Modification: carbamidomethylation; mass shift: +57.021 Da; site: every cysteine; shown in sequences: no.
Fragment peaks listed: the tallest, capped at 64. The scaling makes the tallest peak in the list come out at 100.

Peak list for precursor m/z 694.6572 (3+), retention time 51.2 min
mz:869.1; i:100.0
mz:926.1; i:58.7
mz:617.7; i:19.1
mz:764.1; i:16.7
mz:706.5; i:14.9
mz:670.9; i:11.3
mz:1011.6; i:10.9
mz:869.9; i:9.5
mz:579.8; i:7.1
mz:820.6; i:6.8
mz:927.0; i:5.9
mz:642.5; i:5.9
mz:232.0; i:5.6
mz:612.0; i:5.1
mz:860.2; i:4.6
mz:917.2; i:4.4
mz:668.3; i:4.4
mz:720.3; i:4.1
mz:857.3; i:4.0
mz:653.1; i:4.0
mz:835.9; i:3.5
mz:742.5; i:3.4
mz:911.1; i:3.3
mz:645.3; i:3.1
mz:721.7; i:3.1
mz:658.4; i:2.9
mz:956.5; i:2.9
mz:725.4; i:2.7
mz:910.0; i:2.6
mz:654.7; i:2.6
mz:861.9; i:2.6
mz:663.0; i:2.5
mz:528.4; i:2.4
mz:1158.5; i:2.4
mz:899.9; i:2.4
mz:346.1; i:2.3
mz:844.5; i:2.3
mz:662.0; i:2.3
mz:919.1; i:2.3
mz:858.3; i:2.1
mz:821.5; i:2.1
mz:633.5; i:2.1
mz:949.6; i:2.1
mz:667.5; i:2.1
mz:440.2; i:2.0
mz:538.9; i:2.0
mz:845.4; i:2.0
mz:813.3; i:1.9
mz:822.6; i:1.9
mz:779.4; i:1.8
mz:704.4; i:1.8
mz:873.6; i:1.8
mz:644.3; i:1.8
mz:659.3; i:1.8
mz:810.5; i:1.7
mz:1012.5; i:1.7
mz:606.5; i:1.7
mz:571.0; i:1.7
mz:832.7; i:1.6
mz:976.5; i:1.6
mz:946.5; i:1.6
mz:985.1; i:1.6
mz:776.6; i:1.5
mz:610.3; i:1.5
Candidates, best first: not identified
Neutral mass: 2080.950 Da

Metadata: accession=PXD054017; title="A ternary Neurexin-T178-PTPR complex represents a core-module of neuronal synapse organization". Species listed for the study: Mus musculus and Rattus norvegicus. Proteolytic enzyme: trypsin. MS2 fragmentation method: CID. Fragment tolerance: 0.5 m/z.